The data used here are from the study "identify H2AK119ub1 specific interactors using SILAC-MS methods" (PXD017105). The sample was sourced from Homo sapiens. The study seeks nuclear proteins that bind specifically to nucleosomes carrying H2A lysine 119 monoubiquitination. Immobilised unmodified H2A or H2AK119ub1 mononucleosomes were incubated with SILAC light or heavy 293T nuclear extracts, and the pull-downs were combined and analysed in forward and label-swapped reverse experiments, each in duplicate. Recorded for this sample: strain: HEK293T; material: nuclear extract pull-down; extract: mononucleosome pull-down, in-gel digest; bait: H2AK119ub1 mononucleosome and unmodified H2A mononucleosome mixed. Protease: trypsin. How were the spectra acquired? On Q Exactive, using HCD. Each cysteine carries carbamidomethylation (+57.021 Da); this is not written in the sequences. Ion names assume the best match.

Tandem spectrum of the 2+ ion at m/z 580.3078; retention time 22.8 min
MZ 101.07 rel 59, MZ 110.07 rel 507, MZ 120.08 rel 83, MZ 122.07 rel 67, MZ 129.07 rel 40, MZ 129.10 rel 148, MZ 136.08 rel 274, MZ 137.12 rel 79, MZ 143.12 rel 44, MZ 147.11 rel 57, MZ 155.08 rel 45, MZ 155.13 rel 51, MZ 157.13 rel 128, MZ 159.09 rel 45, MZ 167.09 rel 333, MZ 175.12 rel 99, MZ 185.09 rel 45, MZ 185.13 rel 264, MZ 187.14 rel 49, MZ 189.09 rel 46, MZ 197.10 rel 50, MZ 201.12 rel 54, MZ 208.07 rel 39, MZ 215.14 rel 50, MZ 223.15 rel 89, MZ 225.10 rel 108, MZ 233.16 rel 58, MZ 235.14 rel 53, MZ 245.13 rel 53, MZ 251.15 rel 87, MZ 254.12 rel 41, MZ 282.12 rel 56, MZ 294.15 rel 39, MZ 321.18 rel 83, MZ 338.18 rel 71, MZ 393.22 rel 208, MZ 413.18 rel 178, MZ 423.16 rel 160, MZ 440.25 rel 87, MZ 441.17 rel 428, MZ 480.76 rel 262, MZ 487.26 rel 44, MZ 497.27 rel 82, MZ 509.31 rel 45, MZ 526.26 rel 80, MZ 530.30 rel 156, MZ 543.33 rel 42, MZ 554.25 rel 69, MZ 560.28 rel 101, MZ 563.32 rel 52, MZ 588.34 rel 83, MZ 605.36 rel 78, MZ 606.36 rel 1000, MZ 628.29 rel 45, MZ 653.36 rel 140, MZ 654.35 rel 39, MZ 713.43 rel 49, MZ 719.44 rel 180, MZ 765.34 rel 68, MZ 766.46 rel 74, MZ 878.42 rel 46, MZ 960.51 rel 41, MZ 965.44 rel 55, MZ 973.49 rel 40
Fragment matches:
606.36 y5
110.07 imm(H)
441.17 b4
185.13 y1
719.44 y6
413.18 a4
423.16 b4-H2O
526.26 a5
338.18 internal SHI
554.25 b5
189.09 a2
509.31 y4
ID: DTSHIPPLNR(+10.01)
Est. probability: 0.65
Competing matches: something else - 0.35
Precursor neutral mass: 1158.601 Da